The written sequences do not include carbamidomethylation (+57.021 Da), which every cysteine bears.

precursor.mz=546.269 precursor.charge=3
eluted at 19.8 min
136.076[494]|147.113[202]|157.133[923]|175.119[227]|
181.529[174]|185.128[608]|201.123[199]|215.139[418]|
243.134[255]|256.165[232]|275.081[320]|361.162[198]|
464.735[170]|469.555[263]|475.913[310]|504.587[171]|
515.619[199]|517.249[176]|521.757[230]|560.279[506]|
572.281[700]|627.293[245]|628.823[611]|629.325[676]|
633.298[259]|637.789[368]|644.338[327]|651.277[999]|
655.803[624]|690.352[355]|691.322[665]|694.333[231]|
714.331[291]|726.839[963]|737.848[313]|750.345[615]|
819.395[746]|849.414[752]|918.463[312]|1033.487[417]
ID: no confident match

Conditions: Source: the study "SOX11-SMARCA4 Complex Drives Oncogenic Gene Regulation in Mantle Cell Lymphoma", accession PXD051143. Sample: Homo sapiens. Sample details: strain: JVM2; material: nuclear protein extract; genotype: BioID2 only (control); treatment: doxycycline 0.1 ug/mL and biotin 50 uM; time: 24 h; extract: streptavidin pull-down of biotinylated proteins. Proteins were subjected to digestion with trypsin. Measured on Orbitrap Fusion Lumos (HCD).